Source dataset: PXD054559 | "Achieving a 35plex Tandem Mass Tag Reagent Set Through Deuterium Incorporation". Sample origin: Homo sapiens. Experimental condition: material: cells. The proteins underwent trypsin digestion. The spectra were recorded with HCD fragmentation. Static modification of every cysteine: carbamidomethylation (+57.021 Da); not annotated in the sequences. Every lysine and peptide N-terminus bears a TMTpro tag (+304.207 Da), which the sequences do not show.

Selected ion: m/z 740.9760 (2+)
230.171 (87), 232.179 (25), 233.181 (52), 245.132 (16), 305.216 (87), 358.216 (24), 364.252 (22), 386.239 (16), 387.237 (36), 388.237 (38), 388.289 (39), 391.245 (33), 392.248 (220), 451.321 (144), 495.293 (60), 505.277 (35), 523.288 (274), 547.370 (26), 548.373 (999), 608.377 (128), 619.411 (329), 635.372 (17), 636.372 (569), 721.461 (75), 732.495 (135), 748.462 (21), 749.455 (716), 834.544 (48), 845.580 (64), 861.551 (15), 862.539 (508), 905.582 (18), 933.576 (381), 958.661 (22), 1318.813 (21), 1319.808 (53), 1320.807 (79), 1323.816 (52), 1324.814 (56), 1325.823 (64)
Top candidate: SMLLLAPK (prob. 0.99)
Molecular formula: C56[13C]14H123N11[15N]4O16S
Calculated mass: 1479.9344 Da
Bonds covered: 7 of 7
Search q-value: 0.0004
Source protein: N-terminal kinase-like protein (SCYL1, Q96KG9)
Residues: 411-418
Protein's organism: Homo sapiens
Observed mass: 1479.937 Da
Residues whose order the peaks leave open: none
Peak annotations:
y2: 548.37
b4: 749.46
b3: 636.37
b5: 862.54
b6: 933.58
y3: 619.41
b2: 523.29
b1: 392.25
y1: 451.32
y4: 732.50
a3: 608.38
intact tag: 305.22
a4: 721.46
y5: 845.58
a2: 495.29
a5: 834.54
b2-H2O: 505.28
int(MLL): 358.22
y6: 958.66
a1: 364.25
a6: 905.58
int(ML): 245.13